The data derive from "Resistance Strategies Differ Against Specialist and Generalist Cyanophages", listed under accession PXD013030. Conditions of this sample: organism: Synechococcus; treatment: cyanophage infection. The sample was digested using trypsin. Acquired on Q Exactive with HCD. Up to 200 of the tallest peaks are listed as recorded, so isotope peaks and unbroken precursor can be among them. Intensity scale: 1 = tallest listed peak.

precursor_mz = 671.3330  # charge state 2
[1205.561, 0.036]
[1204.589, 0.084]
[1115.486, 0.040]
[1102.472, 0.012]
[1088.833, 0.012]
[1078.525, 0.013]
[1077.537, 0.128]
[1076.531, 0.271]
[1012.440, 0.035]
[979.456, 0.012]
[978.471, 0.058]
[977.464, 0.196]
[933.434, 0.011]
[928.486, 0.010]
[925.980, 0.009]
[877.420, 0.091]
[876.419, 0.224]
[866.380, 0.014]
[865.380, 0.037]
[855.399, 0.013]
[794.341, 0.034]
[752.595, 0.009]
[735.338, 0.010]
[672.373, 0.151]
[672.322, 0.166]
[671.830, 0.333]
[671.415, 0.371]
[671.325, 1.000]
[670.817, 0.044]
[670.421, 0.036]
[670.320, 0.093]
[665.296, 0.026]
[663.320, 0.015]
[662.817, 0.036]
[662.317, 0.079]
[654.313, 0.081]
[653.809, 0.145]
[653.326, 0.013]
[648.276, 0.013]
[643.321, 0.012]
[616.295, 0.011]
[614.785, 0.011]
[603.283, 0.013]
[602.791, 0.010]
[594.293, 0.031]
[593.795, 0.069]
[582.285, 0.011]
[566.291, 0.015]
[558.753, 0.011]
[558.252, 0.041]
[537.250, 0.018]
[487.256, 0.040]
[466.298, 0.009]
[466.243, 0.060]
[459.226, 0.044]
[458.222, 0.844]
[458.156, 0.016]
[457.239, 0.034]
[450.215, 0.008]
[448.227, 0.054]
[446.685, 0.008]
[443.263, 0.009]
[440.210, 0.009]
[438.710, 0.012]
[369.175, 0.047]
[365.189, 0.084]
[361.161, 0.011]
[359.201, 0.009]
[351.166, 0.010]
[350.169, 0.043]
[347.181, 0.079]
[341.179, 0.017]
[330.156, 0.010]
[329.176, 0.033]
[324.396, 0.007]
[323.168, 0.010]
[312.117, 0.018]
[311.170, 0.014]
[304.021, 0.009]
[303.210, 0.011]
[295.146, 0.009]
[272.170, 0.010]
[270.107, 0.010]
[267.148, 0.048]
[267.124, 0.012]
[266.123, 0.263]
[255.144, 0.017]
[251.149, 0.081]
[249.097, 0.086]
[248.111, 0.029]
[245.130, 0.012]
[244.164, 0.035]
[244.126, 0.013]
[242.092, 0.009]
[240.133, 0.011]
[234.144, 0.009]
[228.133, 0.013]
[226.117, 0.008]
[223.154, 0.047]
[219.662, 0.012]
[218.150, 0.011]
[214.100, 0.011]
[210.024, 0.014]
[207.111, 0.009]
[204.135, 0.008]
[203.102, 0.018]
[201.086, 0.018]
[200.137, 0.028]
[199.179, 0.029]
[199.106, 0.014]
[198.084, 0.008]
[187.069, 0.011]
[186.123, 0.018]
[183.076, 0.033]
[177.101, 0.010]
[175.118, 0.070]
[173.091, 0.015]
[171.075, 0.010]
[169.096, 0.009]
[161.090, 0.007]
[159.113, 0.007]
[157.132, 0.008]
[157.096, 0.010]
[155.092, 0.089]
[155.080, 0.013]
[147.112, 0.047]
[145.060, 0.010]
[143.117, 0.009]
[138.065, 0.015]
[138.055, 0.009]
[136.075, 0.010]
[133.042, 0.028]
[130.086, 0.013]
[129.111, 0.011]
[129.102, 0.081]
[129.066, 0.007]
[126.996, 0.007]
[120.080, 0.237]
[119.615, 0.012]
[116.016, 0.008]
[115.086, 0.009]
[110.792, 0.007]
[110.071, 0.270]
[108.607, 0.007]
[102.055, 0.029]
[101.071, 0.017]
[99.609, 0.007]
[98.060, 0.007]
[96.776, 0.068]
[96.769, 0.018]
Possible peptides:
- HQVTPYEGASPR	confident
Modified residues: none
Molecular formula: C58H88N18O19
Precursor error: +3.1 ppm
Share of listed intensity explained: 49%
Cleavages seen: 9 of 11
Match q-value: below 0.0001
Measured neutral mass: 1340.651 Da
Order not fixed by the main ion series: P5-Y6, G8-A9
Fragment matches: 101.071 = imm Q | 102.055 = imm E | 110.071 = imm H | 129.066 = int GA | 136.075 = imm Y | 175.118 = y1 | 187.069 = int EG | 199.106 = int TP | 200.137 = int QV-CO | 228.133 = int QV | 248.111 = b2-H2O | 249.097 = b2-NH3 | 255.144 = y2-NH3 | 266.123 = b2 | 267.124 = b2 M+1 | 272.170 = y2 | 347.181 = b3-H2O | 359.201 = y3 | 365.189 = b3 | 438.710 = y8^2 | 448.227 = b4-H2O | 466.243 = b4 | 487.256 = y5 | 593.795 = y11-H2O^2 | 594.293 = y11-H2O^2 M+1 | 602.791 = y11^2 | 616.295 = y6 | 662.317 = precursor-H2O^2 | 662.817 = precursor-H2O^2 M+1 | 663.320 = precursor-H2O^2 M+2 | 671.325 = precursor^2 | 671.830 = precursor^2 M+1 | 855.399 = b7 | 876.419 = y8 | 877.420 = y8 M+1 | 977.464 = y9 | 978.471 = y9 M+1 | 1076.531 = y10 | 1077.537 = y10 M+1 | 1204.589 = y11